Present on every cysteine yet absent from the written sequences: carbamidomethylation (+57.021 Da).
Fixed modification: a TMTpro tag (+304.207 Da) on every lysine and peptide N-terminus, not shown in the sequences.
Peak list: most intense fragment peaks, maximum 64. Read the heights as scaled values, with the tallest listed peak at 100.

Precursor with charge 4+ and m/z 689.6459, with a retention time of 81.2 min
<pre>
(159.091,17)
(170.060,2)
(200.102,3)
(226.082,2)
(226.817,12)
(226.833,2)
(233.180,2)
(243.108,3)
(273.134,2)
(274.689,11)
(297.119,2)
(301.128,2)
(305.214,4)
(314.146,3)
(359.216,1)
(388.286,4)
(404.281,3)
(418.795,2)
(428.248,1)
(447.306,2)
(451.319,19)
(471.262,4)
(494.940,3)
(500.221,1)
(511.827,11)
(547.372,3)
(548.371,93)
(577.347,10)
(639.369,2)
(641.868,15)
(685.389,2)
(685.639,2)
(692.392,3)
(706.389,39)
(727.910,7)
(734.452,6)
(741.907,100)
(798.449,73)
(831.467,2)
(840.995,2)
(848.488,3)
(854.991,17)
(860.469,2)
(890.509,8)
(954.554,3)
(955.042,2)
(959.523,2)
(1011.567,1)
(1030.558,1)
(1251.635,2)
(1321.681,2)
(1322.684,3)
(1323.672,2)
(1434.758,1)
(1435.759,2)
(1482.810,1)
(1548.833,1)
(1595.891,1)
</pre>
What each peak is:
* 451.319 = y1 +K
* 548.371 = y2 +P
* 274.689 = y2++
* 734.452 = y3 +W
* 848.488 = y4 +N
* 404.281 = b1 +V
* 418.795 = b2++ +K
* 447.306 = b3++ +G
* 511.827 = b4++ +E
* 577.347 = b5++ +M
* 641.868 = b6++ +E
* 706.389 = b7++ +E
* 1482.810 = b8 +A
* 741.907 = b8++
* 1595.891 = b9 +L
* 798.449 = b9++
* 854.991 = b10++ +I
* 890.509 = b11++ +A
* 1011.567 = b13++ +QN
* 359.216 = y3-NH3++
* 831.467 = y4-NH3
* 959.523 = y5-NH3
* 1030.558 = y6-NH3
* 685.389 = precursor-NH3++++
* 200.102 = internal AQ
* 243.108 = internal QN
* 273.134 = internal NW-CO
* 301.128 = internal NW
* 314.146 = internal AQN
* 500.221 = internal AQNW
* 159.091 = Imm-W
* 305.214 = cleaved tag
* 685.639 = precursor-NH3++++ isotope
Shortlist:
#1 VKGEMEEALIAQNWPK: 99%
Mass error: -0.5 ppm
Matched intensity: 87%

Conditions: Protein digestion was performed with trypsin. Acquisition instrument: Orbitrap Fusion Lumos.